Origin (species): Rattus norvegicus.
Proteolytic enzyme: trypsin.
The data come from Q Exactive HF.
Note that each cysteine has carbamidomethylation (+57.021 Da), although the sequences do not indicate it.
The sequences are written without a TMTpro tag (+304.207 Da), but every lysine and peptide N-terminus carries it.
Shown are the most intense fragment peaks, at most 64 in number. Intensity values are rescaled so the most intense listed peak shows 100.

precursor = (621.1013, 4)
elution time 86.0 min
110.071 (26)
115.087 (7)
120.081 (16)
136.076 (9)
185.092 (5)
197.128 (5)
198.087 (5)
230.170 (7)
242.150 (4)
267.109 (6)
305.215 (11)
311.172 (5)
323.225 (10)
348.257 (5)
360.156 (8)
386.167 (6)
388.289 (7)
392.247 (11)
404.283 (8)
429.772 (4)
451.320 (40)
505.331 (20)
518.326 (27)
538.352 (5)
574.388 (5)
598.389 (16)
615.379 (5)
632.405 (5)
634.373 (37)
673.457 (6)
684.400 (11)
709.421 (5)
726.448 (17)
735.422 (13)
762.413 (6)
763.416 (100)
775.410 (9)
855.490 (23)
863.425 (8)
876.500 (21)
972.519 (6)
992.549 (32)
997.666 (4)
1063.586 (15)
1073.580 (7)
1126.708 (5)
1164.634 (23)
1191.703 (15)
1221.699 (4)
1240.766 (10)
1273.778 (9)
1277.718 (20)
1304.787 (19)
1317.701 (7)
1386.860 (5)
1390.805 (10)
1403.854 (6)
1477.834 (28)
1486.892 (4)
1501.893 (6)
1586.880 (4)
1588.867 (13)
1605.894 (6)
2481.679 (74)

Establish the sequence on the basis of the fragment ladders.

The precursor's neutral mass is 2480.376 Da, given m/z 621.1013 and charge 4+.

With water plus a proton (19.018) as the starting point, the y ladder from the C-terminus reads:
y1 451.320: +432.302 = K(+304.21)
y2 598.389: +147.069 = F
y3 726.448: +128.059 = Q
y4 855.490: +129.042 = E
y5 992.549: +137.059 = H
y6 1063.586: +71.037 = A
y7 1164.634: +101.048 = T
y8 1277.718: +113.084 = L/I
y9 1390.805: +113.087 = L/I
y10 1477.834: +87.029 = S
y11 1605.894: +128.060 = Q
What remains between the final y ion and the whole peptide (MH+)? 875.49 = residues left unassigned

The b series is read from the N-terminus and starts from a proton (1.007):
b1 392.247: +391.240 = S with the terminal +304.21
b2 505.331: +113.084 = L/I
b3 634.373: +129.042 = E
b4 763.416: +129.043 = E
b5 876.500: +113.084 = L/I

Matched peptide: SIEEIQSLITAHEQFK. Calculated mass: 2480.377 Da. The ladders do not distinguish L from I.

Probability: 99%
Assigned peaks: 110.071 [Imm-H] | 120.081 [Imm-F] | 242.150 [internal-IQ] | 267.109 [internal-HE] | 305.215 [tag ion] | 392.247 [b1] | 451.320 [y1] | 505.331 [b2] | 598.389 [y2] | 634.373 [b3] | 709.421 [y3-17] | 726.448 [y3] | 735.422 [a4] | 763.416 [b4] | 855.490 [y4] | 876.500 [b5] | 992.549 [y5] | 1063.586 [y6] | 1073.580 [b7-18] | 1164.634 [y7] | 1277.718 [y8] | 1390.805 [y9] | 1477.834 [y10] | 1588.867 [y11-17] | 1605.894 [y11]